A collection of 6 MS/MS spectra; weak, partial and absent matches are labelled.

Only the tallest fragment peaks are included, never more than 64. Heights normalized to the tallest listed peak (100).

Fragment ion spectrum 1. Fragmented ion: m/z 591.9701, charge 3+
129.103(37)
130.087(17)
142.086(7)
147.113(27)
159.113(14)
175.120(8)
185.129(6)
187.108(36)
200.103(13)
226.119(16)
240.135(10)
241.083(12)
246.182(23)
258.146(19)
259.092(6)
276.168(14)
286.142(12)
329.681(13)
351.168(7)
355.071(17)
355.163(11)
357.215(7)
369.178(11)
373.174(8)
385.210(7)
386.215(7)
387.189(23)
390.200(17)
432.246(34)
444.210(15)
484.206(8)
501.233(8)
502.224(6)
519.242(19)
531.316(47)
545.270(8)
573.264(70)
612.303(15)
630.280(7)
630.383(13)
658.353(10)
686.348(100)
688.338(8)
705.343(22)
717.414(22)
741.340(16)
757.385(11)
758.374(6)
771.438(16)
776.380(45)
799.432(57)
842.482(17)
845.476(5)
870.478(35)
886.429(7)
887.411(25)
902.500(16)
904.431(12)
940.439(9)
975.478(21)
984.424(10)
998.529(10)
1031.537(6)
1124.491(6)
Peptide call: ASREEILAQAK(cm)ENEK
Match confidence: 0.75
Precursor neutral mass: 1772.888 Da
Fragment ions:
y1 +K	147.113
y3 +NE	390.200
y4 +E	519.242
y5 +K(cm)	705.343
y6 +A	776.380
y7 +Q	904.431
y8 +A	975.478
b5	573.264
b6 +I	686.348
b7 +L	799.432
b8 +A	870.478
b9 +Q	998.529
y1-H2O	129.103
y1-NH3	130.087
y2-H2O	258.146
y3-NH3	373.174
y4-H2O	501.233
y6-H2O	758.374
y7-H2O	886.429
y7-NH3	887.411
y7-NH3(2+)	444.210
a5	545.270
a6	658.353
a7	771.438
internal-LA	185.129
internal-AQ	200.103
internal-EE-H2O	241.083
internal-EE	259.092
internal-AK(cm)E-H2O	369.178
internal-AK(cm)E	387.189
internal-SREE	502.224

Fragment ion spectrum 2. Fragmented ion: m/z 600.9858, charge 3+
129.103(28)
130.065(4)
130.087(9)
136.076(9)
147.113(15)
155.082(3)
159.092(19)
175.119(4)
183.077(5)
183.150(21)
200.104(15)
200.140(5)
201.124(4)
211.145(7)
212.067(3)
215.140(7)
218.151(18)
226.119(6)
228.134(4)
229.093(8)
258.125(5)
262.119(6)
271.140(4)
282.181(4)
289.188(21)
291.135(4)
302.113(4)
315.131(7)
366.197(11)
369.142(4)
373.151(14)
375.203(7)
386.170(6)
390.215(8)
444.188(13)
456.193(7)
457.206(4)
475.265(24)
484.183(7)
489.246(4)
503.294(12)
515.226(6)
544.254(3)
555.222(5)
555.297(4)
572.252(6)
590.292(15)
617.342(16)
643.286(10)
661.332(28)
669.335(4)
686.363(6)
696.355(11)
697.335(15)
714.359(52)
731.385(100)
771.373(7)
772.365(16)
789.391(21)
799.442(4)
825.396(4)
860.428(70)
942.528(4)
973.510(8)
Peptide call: KNFINNPLAQADWAAK
Match confidence: 0.99
Theoretical neutral mass: 1799.9319 Da
Precursor neutral mass: 1799.936 Da
Fragment ions:
y1 +K	147.113
y2 +A	218.151
y3 +A	289.188
y4 +W	475.265
y5 +D	590.292
y6 +A	661.332
y7 +Q	789.391
y8 +A	860.428
y9 +L	973.510
b3 +KNF	390.215
b4 +I	503.294
b5 +N	617.342
b6 +N	731.385
b6(2+)	366.197
y1-H2O	129.103
y1-NH3	130.087
y2-H2O	200.140
y2-NH3	201.124
y7-H2O	771.373
y7-NH3	772.365
b2-NH3	226.119
b6-NH3	714.359
internal-PL-CO	183.150
internal-AQ	200.104
internal-PL	211.145
internal-IN	228.134
internal-NN	229.093
internal-WA	258.125
internal-NF	262.119
internal-AQA	271.140
internal-PLA	282.181
internal-DW	302.113
internal-QAD	315.131
internal-ADW	373.151
internal-NFI	375.203
internal-AQAD	386.170
internal-ADWA	444.188
internal-NFIN	489.246
Imm-W	159.092

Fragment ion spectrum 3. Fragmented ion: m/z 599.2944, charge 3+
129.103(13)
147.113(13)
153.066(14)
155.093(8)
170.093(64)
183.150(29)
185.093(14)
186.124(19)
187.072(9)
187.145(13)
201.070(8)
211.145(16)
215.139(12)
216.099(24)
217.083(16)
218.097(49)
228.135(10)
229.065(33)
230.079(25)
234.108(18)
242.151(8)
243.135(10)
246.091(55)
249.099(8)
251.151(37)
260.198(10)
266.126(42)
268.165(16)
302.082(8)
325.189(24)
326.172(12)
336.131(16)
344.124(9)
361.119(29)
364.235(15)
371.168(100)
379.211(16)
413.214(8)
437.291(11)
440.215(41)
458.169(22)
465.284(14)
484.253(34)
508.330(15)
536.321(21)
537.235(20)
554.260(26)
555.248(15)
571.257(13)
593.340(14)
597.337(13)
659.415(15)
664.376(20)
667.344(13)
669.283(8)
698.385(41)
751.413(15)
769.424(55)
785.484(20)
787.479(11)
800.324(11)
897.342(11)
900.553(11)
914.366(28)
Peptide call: NMDPLNDNIATLLHQS
Match confidence: 0.99
Theoretical neutral mass: 1794.8570 Da
Precursor neutral mass: 1794.861 Da
Fragment ions:
y2 +QS	234.108
y3 +H	371.168
y4 +L	484.253
y5 +L	597.337
y6 +T	698.385
y7 +A	769.424
b2 +NM	246.091
b3 +D	361.119
b4 +P	458.169
b5 +L	571.257
b7 +ND	800.324
b8 +N	914.366
y2-H2O	216.099
y2-NH3	217.083
y7-H2O	751.413
b2-NH3	229.065
b8-NH3	897.342
a2	218.097
internal-PL-CO	183.150
internal-TL-CO	187.145
internal-PL	211.145
internal-TL	215.139
internal-LN	228.135
internal-ND	230.079
internal-LH	251.151
internal-HQ	266.126
internal-PLN	325.189
internal-DPL	326.172
internal-NDN	344.124
internal-LLH	364.235
internal-LHQ	379.211
internal-DPLN	440.215
internal-TLLH	465.284
internal-PLNDN	554.260
internal-PLNDNI	667.344

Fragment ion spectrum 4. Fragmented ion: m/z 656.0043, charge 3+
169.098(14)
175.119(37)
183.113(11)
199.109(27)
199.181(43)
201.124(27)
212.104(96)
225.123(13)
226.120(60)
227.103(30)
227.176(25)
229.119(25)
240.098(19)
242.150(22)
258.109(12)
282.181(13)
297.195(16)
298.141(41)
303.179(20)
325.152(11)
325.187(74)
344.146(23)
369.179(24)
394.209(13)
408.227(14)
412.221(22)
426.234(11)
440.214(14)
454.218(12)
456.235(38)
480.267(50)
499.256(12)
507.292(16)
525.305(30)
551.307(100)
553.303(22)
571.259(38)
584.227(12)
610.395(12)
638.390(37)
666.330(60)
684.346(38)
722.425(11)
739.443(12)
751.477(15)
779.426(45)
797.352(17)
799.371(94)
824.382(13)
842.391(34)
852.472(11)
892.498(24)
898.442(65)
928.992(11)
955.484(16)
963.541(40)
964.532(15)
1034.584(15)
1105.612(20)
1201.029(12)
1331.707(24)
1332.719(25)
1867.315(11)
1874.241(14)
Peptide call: LQQELDDLLVDLDH(ox)QR
Match confidence: 0.90
Theoretical neutral mass: 1964.9803 Da
Precursor neutral mass: 1964.991 Da
Fragment ions:
y1 +R	175.119
y2 +Q	303.179
y3 +H(ox)	456.235
y4 +D	571.259
y5 +L	684.346
y6 +D	799.371
y7 +V	898.442
b2 +LQ	242.150
b4 +QE	499.256
b7 +LDD	842.391
b8 +L	955.484
y5-H2O	666.330
b2-NH3	225.123
b7-H2O	824.382
internal-LDD	344.146

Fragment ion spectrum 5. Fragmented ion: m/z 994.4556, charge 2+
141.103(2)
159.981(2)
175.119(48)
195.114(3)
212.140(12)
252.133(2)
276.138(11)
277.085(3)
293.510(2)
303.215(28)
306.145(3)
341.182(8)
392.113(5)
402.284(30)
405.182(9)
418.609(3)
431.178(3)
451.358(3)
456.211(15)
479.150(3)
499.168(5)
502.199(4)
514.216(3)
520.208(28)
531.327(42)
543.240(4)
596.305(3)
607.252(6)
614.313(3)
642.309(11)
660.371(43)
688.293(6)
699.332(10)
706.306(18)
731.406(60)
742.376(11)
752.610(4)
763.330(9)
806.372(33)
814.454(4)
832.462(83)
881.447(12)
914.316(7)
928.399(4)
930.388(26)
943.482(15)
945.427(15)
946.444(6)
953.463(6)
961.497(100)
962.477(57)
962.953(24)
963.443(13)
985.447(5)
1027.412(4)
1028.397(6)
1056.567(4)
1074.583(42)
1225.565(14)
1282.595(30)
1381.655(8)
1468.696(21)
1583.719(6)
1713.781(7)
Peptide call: KM(ox)EDSVGC(triox)LETAEEVKR
Match confidence: 0.90
Theoretical neutral mass: 1986.8874 Da
Precursor neutral mass: 1986.897 Da
Fragment ions:
y1 +R	175.119
y2 +K	303.215
y3 +V	402.284
y4 +E	531.327
y5 +E	660.371
y6 +A	731.406
y7 +T	832.462
y8 +E	961.497
y9 +L	1074.583
y10 +C(triox)	1225.565
y11 +G	1282.595
y12 +V	1381.655
y13 +S	1468.696
y14 +D	1583.719
b2 +KM(ox)	276.138
b3 +E	405.182
b4 +D	520.208
b6 +SV	706.306
b7 +G	763.330
b8 +C(triox)	914.316
b9 +L	1027.412
y8-H2O	943.482
y9-H2O	1056.567
b2-CH4SO	212.140
b3-CH4SO	341.182
b4-CH4SO	456.211
b4-H2O	502.199
b5-CH4SO	543.240
b6-CH4SO	642.309
b6-H2O	688.293
b7-CH4SO	699.332
prec-H2O(2+)	985.447
internal-M(ox)E	277.085
internal-M(ox)ED	392.113
internal-EDSV	431.178

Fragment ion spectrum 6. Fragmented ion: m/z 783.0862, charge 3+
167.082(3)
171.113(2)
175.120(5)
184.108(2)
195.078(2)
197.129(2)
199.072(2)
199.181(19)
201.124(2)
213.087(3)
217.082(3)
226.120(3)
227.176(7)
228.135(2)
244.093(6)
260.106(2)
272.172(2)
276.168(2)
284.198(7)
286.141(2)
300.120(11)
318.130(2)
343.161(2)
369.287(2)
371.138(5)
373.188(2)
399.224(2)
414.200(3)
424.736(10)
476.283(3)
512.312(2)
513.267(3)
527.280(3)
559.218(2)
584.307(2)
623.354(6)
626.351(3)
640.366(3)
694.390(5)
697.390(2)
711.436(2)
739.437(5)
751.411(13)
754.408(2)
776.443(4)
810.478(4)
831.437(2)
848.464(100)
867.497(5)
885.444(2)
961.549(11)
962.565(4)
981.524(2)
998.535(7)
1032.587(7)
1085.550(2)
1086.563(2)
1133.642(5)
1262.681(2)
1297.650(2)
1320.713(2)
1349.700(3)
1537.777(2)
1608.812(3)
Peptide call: IIGLDQVAGMSETALPGAFK(lac)TR
Match confidence: 0.75
Precursor neutral mass: 2346.237 Da
Fragment ions:
y1 +R	175.120
y2 +T	276.168
y3 +K(lac)	476.283
y4 +F	623.354
y5 +A	694.390
y6 +G	751.411
y7 +P	848.464
y7(2+)	424.736
y8 +L	961.549
y9 +A	1032.587
y10 +T	1133.642
y11 +E	1262.681
y12 +S	1349.700
y14 +GM	1537.777
y15 +A	1608.812
b2 +II	227.176
b3 +G	284.198
b5 +LD	512.312
b6 +Q	640.366
b7 +V	739.437
b8 +A	810.478
b9 +G	867.497
b10 +M	998.535
y7-NH3	831.437
b13-H2O	1297.650
a2	199.181
internal-IG	171.113
internal-SE-H2O	199.072
internal-SE	217.082
internal-PGA	226.120
internal-QV	228.135
internal-DQ	244.093
internal-AGM	260.106
internal-GLD	286.141
internal-SET-H2O	300.120
internal-SET	318.130
internal-DQV	343.161
internal-PGAF	373.188
internal-IGLD	399.224
internal-GLDQ	414.200

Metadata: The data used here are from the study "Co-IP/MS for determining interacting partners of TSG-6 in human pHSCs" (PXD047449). Species: Homo sapiens. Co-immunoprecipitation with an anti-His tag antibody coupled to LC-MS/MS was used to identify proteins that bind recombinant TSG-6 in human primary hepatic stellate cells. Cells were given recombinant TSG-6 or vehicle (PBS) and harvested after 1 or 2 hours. Serum-starved human primary hepatic stellate cells treated with 20 ng/ml His-tagged recombinant TSG-6 or PBS; lysates immunoprecipitated with anti-His, protein A/G beads, SDS-PAGE; nanoLC C18 reversed-phase, Orbitrap Exploris 240 data-dependent MS/MS. Protease used: trypsin. The peptide ions were fragmented by HCD.